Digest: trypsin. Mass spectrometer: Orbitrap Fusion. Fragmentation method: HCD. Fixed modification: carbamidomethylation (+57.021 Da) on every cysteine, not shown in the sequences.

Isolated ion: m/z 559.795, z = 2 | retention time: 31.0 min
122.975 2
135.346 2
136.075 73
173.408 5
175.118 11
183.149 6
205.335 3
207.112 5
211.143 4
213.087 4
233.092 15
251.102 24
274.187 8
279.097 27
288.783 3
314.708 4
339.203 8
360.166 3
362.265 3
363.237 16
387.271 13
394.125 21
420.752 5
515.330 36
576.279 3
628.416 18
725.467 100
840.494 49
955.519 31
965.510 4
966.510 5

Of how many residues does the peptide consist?
The peptide has 9 residues.

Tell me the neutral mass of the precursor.
The calculation (m/z − 1.00728) × 2 returns 1117.575 Da.

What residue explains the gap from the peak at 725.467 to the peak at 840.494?
A difference of 115.027 is observed; it matches aspartate (D), residue mass 115.027.

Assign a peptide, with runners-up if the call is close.
YDDPIQIVR
Posterior probability: 99%

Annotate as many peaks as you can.
y1: 175.12
y2: 274.19
y3: 387.27
y4: 515.33
y5: 628.42
y5 2+: 314.71
y6: 725.47
y6 2+: 363.24
y7: 840.49
y7 2+: 420.75
y8: 955.52
b2: 279.10
b3: 394.13
a2: 251.10
int. PI-CO: 183.15
int. PI: 211.14
int. DP: 213.09
int. PIQ: 339.20
imm Y: 136.08

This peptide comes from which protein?
alanine--glyoxylate transaminase (davT2, A0A0D8FY66), residues 21 to 29.

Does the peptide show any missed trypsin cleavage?
It has none.